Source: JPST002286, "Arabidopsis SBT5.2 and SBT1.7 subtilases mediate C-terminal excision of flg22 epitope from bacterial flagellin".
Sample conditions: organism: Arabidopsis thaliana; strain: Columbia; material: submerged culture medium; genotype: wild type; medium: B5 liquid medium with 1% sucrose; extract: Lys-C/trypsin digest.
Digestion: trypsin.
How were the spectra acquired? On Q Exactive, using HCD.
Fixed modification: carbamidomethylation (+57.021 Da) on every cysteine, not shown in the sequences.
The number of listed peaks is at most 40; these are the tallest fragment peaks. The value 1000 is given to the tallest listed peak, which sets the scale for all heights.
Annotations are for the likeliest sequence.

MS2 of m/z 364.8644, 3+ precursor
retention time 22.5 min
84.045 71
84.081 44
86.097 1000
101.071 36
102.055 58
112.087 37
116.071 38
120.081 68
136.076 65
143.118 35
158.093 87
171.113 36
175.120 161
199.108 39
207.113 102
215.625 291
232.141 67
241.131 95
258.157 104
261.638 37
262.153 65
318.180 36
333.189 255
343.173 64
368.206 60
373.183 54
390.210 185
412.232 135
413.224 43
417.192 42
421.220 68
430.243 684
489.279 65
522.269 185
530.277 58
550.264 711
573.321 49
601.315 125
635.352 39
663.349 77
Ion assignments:
mz,ion
175.120,y1 +R
232.141,y2 +G
333.189,y3 +T
430.243,y4 +P
215.625,y4^2
258.157,b2 +TR
421.220,b3 +Y
550.264,b4 +E
663.349,b5 +I
158.093,y1-17
412.232,y4-18
207.113,y4-17^2
241.131,b2-17
522.269,a4
635.352,a5
171.113,internal PT-28
199.108,internal PT
84.045,Imm-E-18
86.097,Imm-L/I
102.055,Imm-E
112.087,Imm-R-17
136.076,Imm-Y
Leading candidate: TRYEIPTGR
Conf.: 0.99
Formula: C47H77N15O15; Precursor mass error: -0.9 ppm; Explained intensity: 80%; Cleavages seen: 7 of 8; Order taken from the database: T1-R2